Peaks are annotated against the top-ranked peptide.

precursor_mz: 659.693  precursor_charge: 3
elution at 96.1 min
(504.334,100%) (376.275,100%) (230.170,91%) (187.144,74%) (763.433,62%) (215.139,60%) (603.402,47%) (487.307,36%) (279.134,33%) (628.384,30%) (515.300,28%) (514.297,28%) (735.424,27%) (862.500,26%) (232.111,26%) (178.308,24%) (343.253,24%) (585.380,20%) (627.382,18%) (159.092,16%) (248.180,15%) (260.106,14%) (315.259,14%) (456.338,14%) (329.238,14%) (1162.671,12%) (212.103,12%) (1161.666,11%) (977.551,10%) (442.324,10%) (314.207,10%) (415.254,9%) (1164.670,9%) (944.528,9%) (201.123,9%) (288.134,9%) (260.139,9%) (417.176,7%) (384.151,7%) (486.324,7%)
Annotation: y1 (376.275) | y2 (504.334) | y3 (603.402) | y4 (763.433) | y5 (862.500) | b2 (215.139) | b3 (314.207) | b4 (415.254) | y2-H2O (486.324) | y2-NH3 (487.307) | a2 (187.144) | internal VT (201.123) | internal VC(cam)-CO (232.111) | internal VC(cam) (260.106) | internal TW-CO (260.139) | internal TW (288.134) | internal TWE (417.176) | immonium W (159.092) | tag ion (230.170)
Assignment: TLVTWEGNTLVC(cam)VQK(tmt) 99%
Theoretical neutral mass: 1976.0604 Da
Share of listed intensity explained: 66%
Cleavages seen: 8 of 14
Protein: Retinol-binding protein 2 (Rbp2, Q08652)
Position in protein: 85-99
Protein's organism: Mus musculus
Measured neutral mass: 1976.057 Da
Order not shown by the fragments: T1-L2, W5-L10

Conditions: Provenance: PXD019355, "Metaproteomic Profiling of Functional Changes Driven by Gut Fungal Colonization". Sample source (organism): Mus musculus. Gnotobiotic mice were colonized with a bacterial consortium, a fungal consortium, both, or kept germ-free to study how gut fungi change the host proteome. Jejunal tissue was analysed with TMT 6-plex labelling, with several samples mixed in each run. Sample details: material: jejunal tissue. The enzyme used for digestion was trypsin. MS2 spectra: HCD, acquired on Orbitrap Fusion Lumos.